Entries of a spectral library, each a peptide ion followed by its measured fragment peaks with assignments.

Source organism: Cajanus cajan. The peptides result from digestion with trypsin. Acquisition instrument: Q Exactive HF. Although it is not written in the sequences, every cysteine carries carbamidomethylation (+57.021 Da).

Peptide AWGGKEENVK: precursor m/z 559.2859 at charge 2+
130.065(15)
130.087(17) y1-NH3
132.081(34)
147.113(20) y1
158.060(5)
158.085(4)
159.092(22) imm(W)
169.076(2)
170.060(5)
175.120(4)
185.108(5)
186.124(6) internal-GK
187.087(53)
198.088(3)
213.103(3)
222.513(4)
222.535(6)
222.547(7)
222.559(3)
230.129(47) a2
240.135(3) internal-KE-H2O
243.146(4) internal-GGK
244.094(2) internal-EN
246.182(5) y2
258.124(22) b2
258.145(3) internal-KE
315.146(3) b3
354.178(7)
355.126(3) internal-EEN-H2O
360.224(10) y3
372.189(4) internal-GGKE
373.136(4) internal-EEN
430.728(18) y8^2
471.257(4) y4-H2O
489.267(12) y4
501.225(6)
511.222(3)
515.255(12) y9-NH3^2
523.768(17) y9^2
529.346(3)
541.768(3)
598.250(5)
600.299(7) y5-H2O
615.275(11)
618.311(17) y5
629.308(3) b6
657.324(3)
666.411(7)
669.325(5)
679.305(3)
686.349(6)
694.364(7)
696.334(3)
697.318(8)
714.343(19)
746.406(7) y6
758.350(3) b7
803.429(14) y7
842.437(6) y8-H2O
843.425(8) y8-NH3
860.449(100) y8
872.391(6) b8
942.477(3)
971.465(3) b9
Conf.: confident

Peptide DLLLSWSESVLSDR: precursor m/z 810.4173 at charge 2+
136.076(10)
175.119(30) y1
201.123(61) a2
215.139(54)
229.118(75) b2
296.195(12)
302.582(15)
338.809(9)
342.202(42) b3
450.178(8)
490.260(15) y4
676.361(30) y6
778.163(9)
805.405(15) y7
892.436(49) y8
919.982(11)
1078.513(71) y9
1165.549(100) y10
1278.629(41) y11
Conf.: confident